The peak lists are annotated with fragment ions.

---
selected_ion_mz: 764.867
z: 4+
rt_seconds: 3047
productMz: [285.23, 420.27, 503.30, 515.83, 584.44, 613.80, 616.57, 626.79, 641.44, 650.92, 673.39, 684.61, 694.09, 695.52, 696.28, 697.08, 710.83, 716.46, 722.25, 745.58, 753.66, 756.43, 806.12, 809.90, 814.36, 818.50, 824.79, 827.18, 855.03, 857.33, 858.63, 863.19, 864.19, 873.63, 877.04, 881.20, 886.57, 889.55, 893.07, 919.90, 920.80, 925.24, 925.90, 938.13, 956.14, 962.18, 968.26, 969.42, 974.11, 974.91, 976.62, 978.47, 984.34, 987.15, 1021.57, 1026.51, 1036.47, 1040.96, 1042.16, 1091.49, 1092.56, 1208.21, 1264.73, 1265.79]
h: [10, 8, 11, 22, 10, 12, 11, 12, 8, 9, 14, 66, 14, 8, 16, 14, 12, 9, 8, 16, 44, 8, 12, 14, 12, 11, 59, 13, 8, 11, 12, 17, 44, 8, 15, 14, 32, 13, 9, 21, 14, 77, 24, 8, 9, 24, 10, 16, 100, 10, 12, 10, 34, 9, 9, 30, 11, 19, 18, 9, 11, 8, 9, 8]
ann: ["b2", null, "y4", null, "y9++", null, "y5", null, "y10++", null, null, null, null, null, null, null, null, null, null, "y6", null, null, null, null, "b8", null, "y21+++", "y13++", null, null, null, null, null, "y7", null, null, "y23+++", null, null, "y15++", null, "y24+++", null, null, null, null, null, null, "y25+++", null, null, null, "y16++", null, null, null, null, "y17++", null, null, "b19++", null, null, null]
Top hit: HFDADGNGYIEGKELENFFQELEKAR
P(correct): 0.99
Modified residues: none
Formula: C136H198N36O45
Calculated monoisotopic mass: 3055.4312 Da
Intensity explained: 39%
Bonds covered: 15 of 25
Observed mass: 3055.439 Da

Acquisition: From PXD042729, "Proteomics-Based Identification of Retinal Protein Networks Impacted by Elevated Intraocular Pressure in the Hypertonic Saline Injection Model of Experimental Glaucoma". Sample origin: Rattus norvegicus. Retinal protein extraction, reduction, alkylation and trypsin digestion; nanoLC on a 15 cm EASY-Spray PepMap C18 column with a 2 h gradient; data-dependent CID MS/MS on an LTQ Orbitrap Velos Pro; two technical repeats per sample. Experimental condition: strain: Brown Norway; material: retina; health: ocular hypertension; treatment: hypertonic saline episcleral vein injection; time: 3 weeks after ocular hypertension. The peptides come from proteins digested with trypsin. Instrument: LTQ Orbitrap Velos. Fragments were measured at unit resolution, so match them within 0.5 m/z.